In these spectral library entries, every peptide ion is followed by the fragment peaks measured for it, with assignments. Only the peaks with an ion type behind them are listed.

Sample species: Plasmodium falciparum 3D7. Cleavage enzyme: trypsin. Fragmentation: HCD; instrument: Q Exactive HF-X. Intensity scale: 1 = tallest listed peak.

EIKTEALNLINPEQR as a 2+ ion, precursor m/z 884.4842
371.230	0.57 [b3]
529.273	0.77 [y4]
611.353	0.87 [b11-H2O++]
643.318	1.00 [y5]
756.402	0.90 [y6]
869.488	0.44 [y7]
983.531	0.77 [y8]
1096.614	0.22 [y9]
1150.614	0.05 [y10-NH3]
1167.659	0.20 [y10]
1397.741	0.64 [y12]
Est. probability: 99%

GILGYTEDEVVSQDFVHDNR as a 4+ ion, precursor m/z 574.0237
171.114	0.39 [b2]
175.119	0.22 [y1]
245.077	0.40 [internal-ED]
289.163	1.00 [y2]
331.125	0.22 [internal-SQD]
346.126	0.19 [internal-TED]
404.189	0.21 [y3]
451.711	0.12 [y7++]
541.248	0.74 [y4]
559.258	0.46 [y9++]
608.790	0.32 [y10++]
640.316	0.46 [y5]
787.387	0.35 [y6]
902.410	0.53 [y7]
978.442	0.13 [b9]
1030.464	0.08 [y8]
1117.514	0.53 [y9]
Est. probability: 99%

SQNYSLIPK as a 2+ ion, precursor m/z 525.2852
84.045	0.11 [Imm-Q-NH3]
84.082	0.25 [Imm-K-NH3]
86.097	1.00 [Imm-L/I]
129.103	0.44 [y1-H2O]
136.076	0.17 [Imm-Y]
147.113	0.23 [y1]
216.099	0.35 [b2]
226.156	0.10 [y2-H2O]
244.166	0.66 [y2]
278.116	0.10 [internal-NY]
330.142	0.05 [b3]
357.250	0.06 [y3]
478.231	0.08 [internal-NYSL]
557.367	0.06 [y5]
834.471	0.10 [y7]
Est. probability: 99%

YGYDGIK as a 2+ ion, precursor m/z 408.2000
84.082	0.09 [Imm-K-NH3]
86.097	0.25 [Imm-L/I]
136.076	1.00 [Imm-Y]
147.113	0.15 [y1]
221.093	0.07 [b2]
260.196	0.02 [y2]
317.218	0.09 [y3]
336.120	0.04 [internal-GYD]
393.141	0.05 [internal-GYDG]
432.245	0.06 [y4]
595.302	0.05 [y5]
652.331	0.18 [y6]
Est. probability: 99%